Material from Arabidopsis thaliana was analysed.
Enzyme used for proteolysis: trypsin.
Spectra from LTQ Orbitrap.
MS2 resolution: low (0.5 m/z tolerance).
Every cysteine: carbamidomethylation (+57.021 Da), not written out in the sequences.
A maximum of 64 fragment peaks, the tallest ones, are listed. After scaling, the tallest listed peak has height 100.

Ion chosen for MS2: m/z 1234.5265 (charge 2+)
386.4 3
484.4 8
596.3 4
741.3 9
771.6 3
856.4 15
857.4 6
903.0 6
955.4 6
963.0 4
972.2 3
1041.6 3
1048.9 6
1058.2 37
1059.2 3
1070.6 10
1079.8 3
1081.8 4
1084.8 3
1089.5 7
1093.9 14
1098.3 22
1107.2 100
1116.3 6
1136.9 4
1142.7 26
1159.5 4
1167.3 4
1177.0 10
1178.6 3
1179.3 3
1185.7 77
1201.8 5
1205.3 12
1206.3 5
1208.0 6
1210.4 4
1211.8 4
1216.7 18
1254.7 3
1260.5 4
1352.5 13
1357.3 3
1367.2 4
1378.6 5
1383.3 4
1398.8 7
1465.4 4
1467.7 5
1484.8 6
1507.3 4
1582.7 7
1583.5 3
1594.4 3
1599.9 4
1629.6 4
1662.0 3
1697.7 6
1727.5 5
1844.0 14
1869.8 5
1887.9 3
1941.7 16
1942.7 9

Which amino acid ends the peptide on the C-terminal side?
R (arginine).

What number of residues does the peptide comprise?
Number of residues: 22.

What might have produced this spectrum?
1) LAAPSSPFDDDS(+79.97)DDVDEQPLVR (confidence 99%)

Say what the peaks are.
y19++ at 1107.2 | y19-H3PO4++ at 1058.2 | y20++ at 1142.7 | y16+ at 1941.7 | y7+ at 856.4 | y16-H3PO4+ at 1844.0 | y20-H3PO4++ at 1093.9 | y11+ at 1352.5 | y9+ at 1070.6 | y6+ at 741.3 | y16+ 13C at 1942.7 | y4+ at 484.4 | y13+ at 1582.7 | y8+ at 955.4 | y14+ at 1697.7 | y13-H3PO4+ at 1484.8 | y7+ 13C at 857.4 | y12+ at 1467.7 | b16+ at 1727.5 | b16-H3PO4+ at 1629.6 | a7+ at 596.3 | b8+ at 771.6 | y13+ 13C at 1583.5 | y11-H3PO4+ at 1254.7

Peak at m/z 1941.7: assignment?
Assignment for m/z 1941.7: y16+, i.e. the last 16 residues (PFDDDSDDVDEQPLVR), charge 1+.

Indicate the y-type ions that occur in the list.
y4, y6, y7, y8, y9, y11, y12, y13, y14, y16, y19 and y20.

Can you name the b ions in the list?
b8 and b16.